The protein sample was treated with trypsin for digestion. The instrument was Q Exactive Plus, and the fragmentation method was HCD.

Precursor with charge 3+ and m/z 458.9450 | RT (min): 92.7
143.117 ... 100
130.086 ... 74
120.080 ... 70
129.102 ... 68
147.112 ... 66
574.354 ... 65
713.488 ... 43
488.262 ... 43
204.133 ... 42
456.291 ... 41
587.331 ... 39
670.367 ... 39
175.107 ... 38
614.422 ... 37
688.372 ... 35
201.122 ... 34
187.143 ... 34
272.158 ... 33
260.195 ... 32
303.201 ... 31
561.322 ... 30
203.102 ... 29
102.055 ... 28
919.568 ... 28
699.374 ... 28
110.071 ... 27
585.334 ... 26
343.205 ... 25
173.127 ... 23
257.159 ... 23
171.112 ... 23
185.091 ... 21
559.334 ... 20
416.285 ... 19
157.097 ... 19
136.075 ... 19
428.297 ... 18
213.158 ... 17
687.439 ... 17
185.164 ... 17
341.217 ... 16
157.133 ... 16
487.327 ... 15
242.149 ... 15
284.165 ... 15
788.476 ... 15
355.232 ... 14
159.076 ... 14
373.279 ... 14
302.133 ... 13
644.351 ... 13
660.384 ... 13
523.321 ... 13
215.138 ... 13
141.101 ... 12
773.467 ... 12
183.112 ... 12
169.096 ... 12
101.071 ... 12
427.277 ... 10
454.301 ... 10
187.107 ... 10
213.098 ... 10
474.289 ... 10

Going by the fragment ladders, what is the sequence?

Since the precursor at m/z 458.9450 has charge 3+, its neutral mass is 1373.813 Da.

y series, C-terminal end first, starting from the mass of water plus a proton (19.018):
y1 147.112: +128.094 = K
y2 204.133: +57.021 = G
y3 303.201: +99.068 = V
y4 416.285: +113.084 = L/I
y5 487.327: +71.042 = A
y6 574.354: +87.027 = S
y7 687.439: +113.085 = L/I
y8 788.476: +101.037 = T
Remainder from the last y ion to MH+: 586.34 = an unread stretch

b ions read from the N-terminal end; the starting point is a proton (1.007):
b? 488.262: +487.255 = an unread stretch
b? 587.331: +99.069 = V
b? 688.372: +101.041 = T

Combined: <gap 487.255>VTLSALVGK. These steps give only the mass of each gap. L is written for L/I.

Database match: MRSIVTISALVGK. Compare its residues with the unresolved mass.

- MRSI: calculated 487.258, observed 487.255
The peptide's calculated mass is 1373.806 Da.

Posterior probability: 0.99
Peak annotations:
129.102 → y1-H2O
130.086 → y1-NH3
147.112 → y1
187.107 → y2-NH3
204.133 → y2
272.158 → int(ISA)
303.201 → y3
341.217 → int(ALVG)
416.285 → y4
456.291 → int(RSIV)
487.327 → y5
488.262 → b4
559.334 → a5
574.354 → y6
587.331 → b5
660.384 → a6
670.367 → b6-H2O
687.439 → y7
688.372 → b6
788.476 → y8